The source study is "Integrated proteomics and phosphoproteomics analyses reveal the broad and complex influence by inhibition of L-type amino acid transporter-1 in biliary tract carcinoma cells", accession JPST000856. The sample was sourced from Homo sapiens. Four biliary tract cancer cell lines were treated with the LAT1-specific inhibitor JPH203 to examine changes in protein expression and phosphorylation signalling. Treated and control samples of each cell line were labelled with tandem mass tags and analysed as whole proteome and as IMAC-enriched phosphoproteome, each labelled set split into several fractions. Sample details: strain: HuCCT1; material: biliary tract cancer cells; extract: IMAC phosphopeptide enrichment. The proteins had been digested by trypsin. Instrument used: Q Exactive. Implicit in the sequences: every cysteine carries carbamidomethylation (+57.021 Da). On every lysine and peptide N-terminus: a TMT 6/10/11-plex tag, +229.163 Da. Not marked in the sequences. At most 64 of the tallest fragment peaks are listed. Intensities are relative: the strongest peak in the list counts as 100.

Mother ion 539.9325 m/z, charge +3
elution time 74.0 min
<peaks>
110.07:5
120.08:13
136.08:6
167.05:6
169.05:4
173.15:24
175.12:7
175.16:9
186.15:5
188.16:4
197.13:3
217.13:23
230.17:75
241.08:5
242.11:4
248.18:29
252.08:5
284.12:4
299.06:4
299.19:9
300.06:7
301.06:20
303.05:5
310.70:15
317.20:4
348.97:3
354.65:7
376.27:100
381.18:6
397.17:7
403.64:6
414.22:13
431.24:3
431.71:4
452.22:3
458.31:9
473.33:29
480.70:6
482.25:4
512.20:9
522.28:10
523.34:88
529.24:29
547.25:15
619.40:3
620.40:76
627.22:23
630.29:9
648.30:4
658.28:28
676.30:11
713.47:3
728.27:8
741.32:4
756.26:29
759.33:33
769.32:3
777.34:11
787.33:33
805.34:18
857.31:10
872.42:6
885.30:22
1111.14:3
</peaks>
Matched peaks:
| m/z | ion |
|---|---|
| 120.08 | imm. F |
| 230.17 | tag ion |
| 310.70 | y3^2+ |
| 376.27 | y1 |
| 397.17 | b1 |
| 414.22 | b2-H3PO4 |
| 512.20 | b2 |
| 523.34 | y2 |
| 529.24 | b3-H3PO4 |
| 620.40 | y3 |
| 627.22 | b3 |
| 658.28 | b4-H3PO4 |
| 728.27 | a4 |
| 756.26 | b4 |
| 787.33 | b5-H3PO4 |
| 857.31 | a5 |
| 885.30 | b5 |
Plausible peptides:
1. S[+79.9663]DDEEIPFK	0.99
Mods: phosphorylation on S1 | Chemical formula: C63[13C]8H111N12[15N]2O26P | Calculated mass: 1616.7741 Da | Error: +1.0 ppm | Taxon: Homo sapiens | Observed mass: 1616.776 Da | Order not fixed by the main ion series: none